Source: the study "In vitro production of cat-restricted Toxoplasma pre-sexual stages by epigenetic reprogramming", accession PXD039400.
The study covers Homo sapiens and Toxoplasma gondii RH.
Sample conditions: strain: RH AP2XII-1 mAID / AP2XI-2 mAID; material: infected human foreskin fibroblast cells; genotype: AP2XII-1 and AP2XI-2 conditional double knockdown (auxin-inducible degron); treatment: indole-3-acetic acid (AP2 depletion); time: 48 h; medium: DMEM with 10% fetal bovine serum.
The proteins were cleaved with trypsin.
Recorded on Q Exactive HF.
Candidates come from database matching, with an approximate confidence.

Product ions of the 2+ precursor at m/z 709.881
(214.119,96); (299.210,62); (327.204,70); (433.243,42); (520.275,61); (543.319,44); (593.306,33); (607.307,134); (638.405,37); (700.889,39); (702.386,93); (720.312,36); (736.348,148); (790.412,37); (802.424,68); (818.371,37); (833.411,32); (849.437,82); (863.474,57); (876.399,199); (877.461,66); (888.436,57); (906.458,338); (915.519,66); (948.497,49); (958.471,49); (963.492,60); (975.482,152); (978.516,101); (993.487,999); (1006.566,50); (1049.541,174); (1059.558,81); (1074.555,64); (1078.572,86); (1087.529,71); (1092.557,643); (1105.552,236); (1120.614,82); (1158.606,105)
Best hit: AAAIVSGLESSAQSK, confident, 99%
Theoretical neutral mass: 1417.7413 Da
Bonds covered: 9 of 14
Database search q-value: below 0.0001
Precursor neutral mass: 1417.747 Da
Assignments: 993.49 -> y10 | 1092.56 -> y11 | 906.46 -> y9 | 975.48 -> y10-H2O | 736.35 -> y7 | 607.31 -> y6 | 214.12 -> b3 | 849.44 -> y8 | 327.20 -> b4 | 1074.56 -> y11-H2O | 299.21 -> a4 | 520.28 -> y5 | 888.44 -> y9-H2O | 433.24 -> y4